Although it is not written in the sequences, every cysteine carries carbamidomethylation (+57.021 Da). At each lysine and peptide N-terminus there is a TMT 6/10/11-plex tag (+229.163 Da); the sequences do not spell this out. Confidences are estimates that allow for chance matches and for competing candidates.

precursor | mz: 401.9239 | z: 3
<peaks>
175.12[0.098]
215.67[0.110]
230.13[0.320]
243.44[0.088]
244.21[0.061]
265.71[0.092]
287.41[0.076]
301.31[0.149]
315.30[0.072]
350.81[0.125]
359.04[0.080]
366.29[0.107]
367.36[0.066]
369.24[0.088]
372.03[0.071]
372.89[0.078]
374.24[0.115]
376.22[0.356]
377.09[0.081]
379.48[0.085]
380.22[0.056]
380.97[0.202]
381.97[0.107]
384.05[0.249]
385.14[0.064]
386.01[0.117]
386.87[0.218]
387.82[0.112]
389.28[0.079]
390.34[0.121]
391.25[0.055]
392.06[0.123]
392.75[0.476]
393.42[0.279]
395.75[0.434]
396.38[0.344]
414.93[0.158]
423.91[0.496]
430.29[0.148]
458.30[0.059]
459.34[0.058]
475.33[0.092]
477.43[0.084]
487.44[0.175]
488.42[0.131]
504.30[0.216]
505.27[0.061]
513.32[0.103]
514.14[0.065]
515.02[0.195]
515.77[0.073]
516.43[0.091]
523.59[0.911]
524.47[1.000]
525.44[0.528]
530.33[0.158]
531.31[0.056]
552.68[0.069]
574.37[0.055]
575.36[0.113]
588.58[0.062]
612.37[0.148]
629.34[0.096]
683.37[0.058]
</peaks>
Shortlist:
- RGSVAQK, very strong, 99%
Explained intensity: 16%
Backbone bonds with an ion: 4 of 6
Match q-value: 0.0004
Protein's organism: Homo sapiens
What each peak is: 265.71 b3²⁺, 315.30 b4²⁺, 350.81 b5²⁺, 376.22 y1, 377.09 y1+i, 414.93 b6²⁺, 504.30 y2, 505.27 y2+i, 513.32 b3-NH3, 530.33 b3, 531.31 b3+i, 575.36 y3, 629.34 b4

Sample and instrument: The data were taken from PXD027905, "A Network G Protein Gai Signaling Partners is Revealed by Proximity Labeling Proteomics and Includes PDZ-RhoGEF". Material from Homo sapiens was analysed. The study used BioID2 proximity labeling in intact cells to find proteins that selectively interact with the GTP-bound (active) form of Gαi1. Biotinylated proteins from cells expressing BioID2-tagged Gαi1 constructs, including a constitutively active mutant, were compared by TMT 10-plex quantitative proteomics. All conditions are multiplexed in one pooled, fractionated sample. For digestion, trypsin was used. The fragmentation method was CID, and the measurements were made on Orbitrap Fusion. Expect fragment mass errors of up to 0.5 m/z.